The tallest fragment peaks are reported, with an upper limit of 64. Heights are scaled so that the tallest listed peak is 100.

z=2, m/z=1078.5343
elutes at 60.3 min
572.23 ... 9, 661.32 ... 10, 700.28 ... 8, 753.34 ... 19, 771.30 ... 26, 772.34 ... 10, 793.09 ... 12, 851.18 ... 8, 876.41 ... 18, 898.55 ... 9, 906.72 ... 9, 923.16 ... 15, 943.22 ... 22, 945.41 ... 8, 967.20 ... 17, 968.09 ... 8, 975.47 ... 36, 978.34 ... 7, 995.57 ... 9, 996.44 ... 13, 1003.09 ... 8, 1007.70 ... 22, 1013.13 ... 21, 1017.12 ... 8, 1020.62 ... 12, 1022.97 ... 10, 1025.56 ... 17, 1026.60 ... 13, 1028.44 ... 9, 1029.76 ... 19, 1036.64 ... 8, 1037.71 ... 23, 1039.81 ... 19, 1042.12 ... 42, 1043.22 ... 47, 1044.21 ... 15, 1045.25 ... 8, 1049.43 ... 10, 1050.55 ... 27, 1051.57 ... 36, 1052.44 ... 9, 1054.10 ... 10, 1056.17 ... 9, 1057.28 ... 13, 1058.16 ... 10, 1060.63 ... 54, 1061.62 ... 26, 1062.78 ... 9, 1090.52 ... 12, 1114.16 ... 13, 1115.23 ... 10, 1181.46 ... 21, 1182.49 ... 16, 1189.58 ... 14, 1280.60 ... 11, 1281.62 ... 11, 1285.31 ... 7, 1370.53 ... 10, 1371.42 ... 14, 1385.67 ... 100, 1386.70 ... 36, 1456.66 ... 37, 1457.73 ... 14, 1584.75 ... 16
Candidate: AAEAGGDKAPVVDVSQFGYFK
Reliability: 0.99
Modifications: none; Molecular formula: C98H146N24O31; Monoisotopic mass: 2155.0586 Da; Mass error: -2.1 ppm; Intensity explained: 45%; Bond coverage: 10 of 20; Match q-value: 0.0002; Measured neutral mass: 2155.054 Da; Residues the ladder does not order: E3-D7, P10-V11, S15-Q16, F17-K21
Interpreted peaks: b(7) (572.23), y(5) (661.32), b(8) (700.28), b(9)-H2O (753.34), b(9) (771.30), y(14)++ (793.09), y(7) (876.41), y(8) (975.47), y(19)++ (1007.70), y(20)++ (1043.22), b(12)-NH3 (1049.43), y(9) (1090.52), b(13) (1181.46), b(13) isotope (1182.49), y(10) (1189.58), b(14) (1280.60), b(14) isotope (1281.62), y(12) (1385.67), y(12) isotope (1386.70), y(13) (1456.66), y(13) isotope (1457.73), y(14) (1584.75)

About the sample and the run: Protein digestion was performed with trypsin. Fragmentation type: CID. The fragment scans are low resolution (about ±0.5 m/z).